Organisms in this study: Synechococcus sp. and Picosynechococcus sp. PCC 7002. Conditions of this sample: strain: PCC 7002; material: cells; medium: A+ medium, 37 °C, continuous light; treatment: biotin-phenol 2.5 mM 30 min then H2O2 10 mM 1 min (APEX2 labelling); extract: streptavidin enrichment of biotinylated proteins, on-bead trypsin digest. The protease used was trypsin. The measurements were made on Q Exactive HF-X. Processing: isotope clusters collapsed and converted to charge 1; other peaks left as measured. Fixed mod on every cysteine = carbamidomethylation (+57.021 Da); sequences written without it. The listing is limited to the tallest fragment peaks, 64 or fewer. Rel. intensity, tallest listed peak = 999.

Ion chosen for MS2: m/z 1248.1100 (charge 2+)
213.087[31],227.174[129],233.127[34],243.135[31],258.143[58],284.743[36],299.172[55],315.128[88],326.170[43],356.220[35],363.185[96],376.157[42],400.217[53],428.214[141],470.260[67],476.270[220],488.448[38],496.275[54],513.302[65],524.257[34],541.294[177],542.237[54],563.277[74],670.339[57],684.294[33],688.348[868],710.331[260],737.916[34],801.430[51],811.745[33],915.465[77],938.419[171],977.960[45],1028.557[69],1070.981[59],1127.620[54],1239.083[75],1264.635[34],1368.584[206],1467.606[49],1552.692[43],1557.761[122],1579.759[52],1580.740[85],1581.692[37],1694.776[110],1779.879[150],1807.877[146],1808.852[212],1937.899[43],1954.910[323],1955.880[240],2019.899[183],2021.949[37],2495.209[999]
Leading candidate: IIENAPYDSVEDVLNIPDLSEK plus a sodium ion in place of a proton (+21.982 Da), site not determined
Confidence in the match: 90%
Source protein: Photosystem II extrinsic protein U (psbU, P74765)
Measured neutral mass: 2494.205 Da
Annotation:
internal-PD 213.09
b2 227.17
internal-IE 243.14
y2-H2O 258.14
internal-ENA 315.13
internal-IPD 326.17
b3 356.22
y3 363.19
internal-IENA 428.21
b4 470.26
y4 476.27
a5 513.30
b5 541.29
y6-H2O 670.34
y6 688.35
y7 801.43
y8 915.47
y17++ 977.96
y9 1028.56
y10 1127.62
prec-H2O++ 1239.08
y11 1264.64
b12 1368.58
y14 1579.76
b14 1580.74
b15 1694.78
b16 1807.88
y17-NH3 1937.90
y17 1954.91
prec 2495.21